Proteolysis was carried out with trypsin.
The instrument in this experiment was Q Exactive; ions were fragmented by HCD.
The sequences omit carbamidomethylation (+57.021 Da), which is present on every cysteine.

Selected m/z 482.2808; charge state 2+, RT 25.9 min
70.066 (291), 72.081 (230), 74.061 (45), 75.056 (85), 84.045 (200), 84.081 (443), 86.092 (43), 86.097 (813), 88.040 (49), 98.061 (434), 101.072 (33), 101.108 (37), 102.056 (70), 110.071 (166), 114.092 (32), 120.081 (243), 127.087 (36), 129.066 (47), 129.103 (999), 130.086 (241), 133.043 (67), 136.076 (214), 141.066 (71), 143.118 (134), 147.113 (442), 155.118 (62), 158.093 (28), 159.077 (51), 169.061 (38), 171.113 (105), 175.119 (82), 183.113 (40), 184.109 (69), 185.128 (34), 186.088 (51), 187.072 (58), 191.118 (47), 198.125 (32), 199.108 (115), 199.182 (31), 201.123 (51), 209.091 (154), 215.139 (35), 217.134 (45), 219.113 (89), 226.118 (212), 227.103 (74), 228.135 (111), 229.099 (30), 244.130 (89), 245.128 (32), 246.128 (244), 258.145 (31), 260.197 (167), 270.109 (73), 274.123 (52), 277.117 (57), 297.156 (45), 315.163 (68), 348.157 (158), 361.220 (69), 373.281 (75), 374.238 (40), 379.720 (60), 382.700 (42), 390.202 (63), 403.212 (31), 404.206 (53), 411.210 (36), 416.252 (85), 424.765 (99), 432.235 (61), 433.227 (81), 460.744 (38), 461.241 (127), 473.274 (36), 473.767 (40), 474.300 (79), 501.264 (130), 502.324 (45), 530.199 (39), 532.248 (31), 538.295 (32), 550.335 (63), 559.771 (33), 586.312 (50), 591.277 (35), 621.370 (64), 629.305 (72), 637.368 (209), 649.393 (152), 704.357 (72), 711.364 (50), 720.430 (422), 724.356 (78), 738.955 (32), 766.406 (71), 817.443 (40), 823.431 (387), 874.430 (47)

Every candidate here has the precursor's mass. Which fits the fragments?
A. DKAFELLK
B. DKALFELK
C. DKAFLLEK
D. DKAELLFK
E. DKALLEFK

Choice A (DKAFELLK).

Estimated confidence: 0.99
Annotated peaks:
y1-H2O	129.103
Imm-L/I	86.097
Imm-K-NH3	84.081
y1	147.113
y6	720.430
Imm-F	120.081
y1-NH3	130.086
b2-H2O	226.118
Imm-E-H2O	84.045
y2	260.197
internal AFE	348.157
y5	649.393
internal AFEL	461.241
y7²⁺	424.765
b2	244.130
y7-NH3²⁺	416.252
y3	373.281
b2-NH3	227.103
b6	704.357
Imm-E	102.056
b3	315.163
internal FEL	390.202
a1	88.040
b3-H2O	297.156
y4	502.324
b7	817.443
precursor-NH3²⁺	473.767
Imm-K	101.108
precursor-H2O²⁺	473.274
b5	591.277